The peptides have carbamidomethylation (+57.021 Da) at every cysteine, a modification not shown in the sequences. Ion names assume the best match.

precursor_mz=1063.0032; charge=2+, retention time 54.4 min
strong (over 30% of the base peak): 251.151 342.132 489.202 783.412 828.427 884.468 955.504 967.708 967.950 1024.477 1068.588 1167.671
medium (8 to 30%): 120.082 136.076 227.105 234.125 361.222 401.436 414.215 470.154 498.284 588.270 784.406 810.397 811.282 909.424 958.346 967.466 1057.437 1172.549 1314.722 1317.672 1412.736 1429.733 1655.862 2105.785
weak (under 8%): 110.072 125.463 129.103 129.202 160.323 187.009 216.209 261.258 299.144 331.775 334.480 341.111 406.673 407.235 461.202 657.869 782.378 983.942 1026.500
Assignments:
361.222 → y_3
498.284 → y_4
783.412 → y_7
884.468 → y_8
955.504 → y_9
1068.588 → y_10
1167.671 → y_11
1314.722 → y_12
657.869 → y_12 2+
1429.733 → y_13
1655.862 → y_15
828.427 → y_15 2+
341.111 → b_3
470.154 → b_4
811.282 → b_7
958.346 → b_8
1057.437 → b_9
1412.736 → y_13-NH3
227.105 → int. EP
342.132 → int. DEP
489.202 → int. PEDF
588.270 → int. PEDFV
110.072 → imm. H
120.082 → imm. F
Candidate: [Gln->pyro-Glu]-QNDEPEDFVIATGEVHSVR, 0.99
Modified residues: cyclisation to pyroglutamate on the N-terminus; Matched intensity: 66%; Bonds covered: 11 of 18; Protein match: GDP-mannose 4,6 dehydratase (GMDS, O60547); Position in protein: 264-282; Observed mass: 2123.992 Da

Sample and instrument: The sample under study is from Homo sapiens. Peptides were fragmented with HCD.